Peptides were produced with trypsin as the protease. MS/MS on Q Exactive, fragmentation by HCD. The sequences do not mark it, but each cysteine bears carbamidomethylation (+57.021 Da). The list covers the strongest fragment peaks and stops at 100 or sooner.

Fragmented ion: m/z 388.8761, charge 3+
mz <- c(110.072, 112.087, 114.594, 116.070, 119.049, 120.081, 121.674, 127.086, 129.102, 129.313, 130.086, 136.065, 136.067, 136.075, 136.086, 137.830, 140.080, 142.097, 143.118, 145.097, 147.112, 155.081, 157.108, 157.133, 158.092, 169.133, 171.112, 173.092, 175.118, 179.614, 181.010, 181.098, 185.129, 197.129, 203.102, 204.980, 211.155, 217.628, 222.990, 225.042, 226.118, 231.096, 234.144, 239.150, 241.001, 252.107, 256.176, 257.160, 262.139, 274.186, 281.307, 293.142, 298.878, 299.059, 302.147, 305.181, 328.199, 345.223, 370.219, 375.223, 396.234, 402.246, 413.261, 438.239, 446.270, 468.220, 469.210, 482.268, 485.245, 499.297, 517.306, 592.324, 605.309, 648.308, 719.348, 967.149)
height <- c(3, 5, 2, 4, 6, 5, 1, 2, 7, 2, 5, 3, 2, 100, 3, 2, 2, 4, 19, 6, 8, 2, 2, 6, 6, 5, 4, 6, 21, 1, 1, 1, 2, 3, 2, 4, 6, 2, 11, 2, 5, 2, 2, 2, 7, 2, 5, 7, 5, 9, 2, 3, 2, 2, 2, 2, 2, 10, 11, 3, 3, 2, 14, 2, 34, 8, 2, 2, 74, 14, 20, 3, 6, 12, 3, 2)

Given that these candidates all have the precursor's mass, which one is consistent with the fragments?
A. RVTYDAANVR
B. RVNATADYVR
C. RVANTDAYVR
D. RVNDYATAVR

Answer: D

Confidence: 99%
Assignments:
mz,ion
136.075,Y immonium
485.245,b4+
446.270,y4+
175.118,y1+
517.306,y5+
143.118,int. AV-CO
499.297,y5-H2O+
648.308,b5+
370.219,b3+
345.223,y3+
274.186,y2+
468.220,b4-NH3+
257.160,y2-NH3+
173.092,int. AT
145.097,int. AT-CO
158.092,y1-NH3+
112.087,R-NH3 immonium
256.176,b2+
120.081,b2-NH3++
171.112,int. AV
719.348,b6+
328.199,y3-NH3+
155.081,int. AT-H2O
157.108,y1-H2O+
239.150,b2-NH3+